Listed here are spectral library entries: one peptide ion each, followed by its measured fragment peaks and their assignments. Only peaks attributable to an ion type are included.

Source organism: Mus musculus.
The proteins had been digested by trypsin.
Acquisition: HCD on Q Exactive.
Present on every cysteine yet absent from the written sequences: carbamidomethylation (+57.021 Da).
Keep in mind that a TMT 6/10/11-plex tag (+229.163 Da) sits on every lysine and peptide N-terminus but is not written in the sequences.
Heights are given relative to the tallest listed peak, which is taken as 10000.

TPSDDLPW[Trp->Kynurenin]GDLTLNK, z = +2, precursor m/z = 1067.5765
	[167.082,176] <int PS-H2O>
	[185.092,233] <int PS>
	[230.170,10000] <tag ion>
	[288.135,291] <int PW[Trp->Kynurenin]>
	[300.120,378] <int PSD>
	[303.223,3071] <a(1)>
	[318.094,193] <int SDD>
	[331.218,5186] <b(1)>
	[376.276,2279] <y(1)>
	[415.146,1489] <int PSDD>
	[460.182,357] <int PW[Trp->Kynurenin]GD>
	[473.294,437] <y(2)-NH3>
	[490.319,2460] <y(2)>
	[515.303,307] <b(3)>
	[528.232,417] <int PSDDL>
	[603.404,1394] <y(3)>
	[612.320,220] <b(4)-H2O>
	[630.330,2698] <b(4)>
	[704.451,1342] <y(4)>
	[727.346,575] <b(5)-H2O>
	[745.357,5371] <b(5)>
	[799.529,181] <y(5)-H2O>
	[817.535,2057] <y(5)>
	[830.447,251] <a(6)>
	[858.442,1389] <b(6)>
	[932.566,318] <y(6)>
	[989.584,556] <y(7)>
	[1059.071,292] <precursor-NH3(2+)>
	[1162.627,341] <y(8)-NH3>
	[1179.659,195] <y(8)>
	[1258.697,176] <y(9)-H2O>
	[1276.712,1328] <y(9)>
	[1317.616,454] <b(10)>
	[1372.770,190] <y(10)-NH3>
	[1389.793,643] <y(10)>
	[1504.814,168] <y(11)>
	[1803.921,205] <y(14)>
Estimated probability: 90%

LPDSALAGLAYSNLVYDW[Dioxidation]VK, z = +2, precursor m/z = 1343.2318
	[136.076,398] <Imm-Y>
	[185.092,148] <int PD-CO>
	[202.083,123] <int SN>
	[213.087,544] <int PD>
	[230.170,10000] <tag ion>
	[242.150,177] <int LAG>
	[272.162,114] <int SAL>
	[282.109,309] <int PDS-H2O>
	[300.119,512] <int PDS>
	[315.260,2922] <a(1)>
	[343.254,3994] <b(1)>
	[371.156,233] <int PDSA>
	[376.276,2113] <y(1)>
	[457.334,102] <y(2)-H2O>
	[475.345,490] <y(2)>
	[484.240,146] <int PDSAL>
	[497.165,145] <int YDW[Dioxidation]>
	[555.335,2734] <b(3)>
	[624.354,114] <b(4)-H2O>
	[642.366,783] <b(4)>
	[676.387,1137] <y(3)-NH3>
	[685.408,594] <a(5)>
	[693.414,1572] <y(3)>
	[695.392,145] <b(5)-H2O>
	[713.403,1225] <b(5)>
	[798.493,355] <a(6)>
	[808.439,560] <y(4)>
	[826.487,945] <b(6)>
	[897.526,563] <b(7)>
	[954.547,814] <b(8)>
	[971.503,873] <y(5)>
	[1039.634,139] <a(9)>
	[1067.632,324] <b(9)>
	[1070.573,229] <y(6)>
	[1138.664,283] <b(10)>
	[1183.656,107] <y(7)>
	[1297.698,131] <y(8)>
	[1384.727,163] <y(9)>
	[1385.739,167] <y(9) M+1>
	[1547.802,126] <y(10)>
	[1548.800,135] <y(10) M+1>
	[1618.824,107] <y(11)>
Estimated probability: 90%